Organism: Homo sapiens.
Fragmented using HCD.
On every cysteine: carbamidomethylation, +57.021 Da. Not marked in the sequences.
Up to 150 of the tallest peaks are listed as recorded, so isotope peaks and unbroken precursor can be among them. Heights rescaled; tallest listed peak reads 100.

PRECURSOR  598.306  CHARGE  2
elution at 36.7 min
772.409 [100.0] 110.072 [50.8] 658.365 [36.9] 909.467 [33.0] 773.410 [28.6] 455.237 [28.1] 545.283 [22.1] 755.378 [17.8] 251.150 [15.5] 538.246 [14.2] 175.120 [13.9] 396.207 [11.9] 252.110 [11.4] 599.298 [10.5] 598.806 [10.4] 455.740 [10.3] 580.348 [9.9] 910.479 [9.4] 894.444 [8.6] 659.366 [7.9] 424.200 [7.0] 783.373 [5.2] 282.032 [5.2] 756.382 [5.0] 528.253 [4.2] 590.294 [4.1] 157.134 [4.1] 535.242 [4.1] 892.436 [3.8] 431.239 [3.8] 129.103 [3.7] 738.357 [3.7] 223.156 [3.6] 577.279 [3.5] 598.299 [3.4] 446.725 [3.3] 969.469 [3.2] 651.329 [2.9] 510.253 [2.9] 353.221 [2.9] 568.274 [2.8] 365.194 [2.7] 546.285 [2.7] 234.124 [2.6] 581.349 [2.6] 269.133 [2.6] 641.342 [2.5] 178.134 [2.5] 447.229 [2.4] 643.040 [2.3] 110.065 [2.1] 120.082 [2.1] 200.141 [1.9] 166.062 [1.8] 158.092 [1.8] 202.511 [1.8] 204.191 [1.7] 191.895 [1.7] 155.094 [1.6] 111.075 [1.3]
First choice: [Acetyl]-MLHNLNQQR [0.99]
Modifications: acetylation on the N-terminus
Monoisotopic mass: 1194.5928 Da
Cleavages seen: 6 of 8
From protein: POZ-, AT hook-, and zinc finger-containing protein 1 (PATZ1, Q9HBE1)
Position in protein: 26-34
Stretches of unproven order: M1-L2
Explained peaks: 175.12 y1; 431.24 y3; 545.28 y4; 658.37 y5; 772.41 y6; 909.47 y7; 455.24 y7++; 424.20 b3; 538.25 b4; 651.33 b5; 158.09 y1-NH3; 528.25 y4-NH3; 641.34 y5-NH3; 755.38 y6-NH3; 892.44 y7-NH3; 446.73 y7-NH3++; 269.13 b2-H2O; 396.21 a3; 510.25 a4; 223.16 int(LH-CO); 251.15 int(LH); 252.11 int(HN); 365.19 int(LHN); 110.07 imm(H); 111.08 imm(H) 13C; 447.23 y7-NH3++ 13C; 455.74 y7++ 13C; 546.29 y4 13C; 659.37 y5 13C; 756.38 y6-NH3 13C; 773.41 y6 13C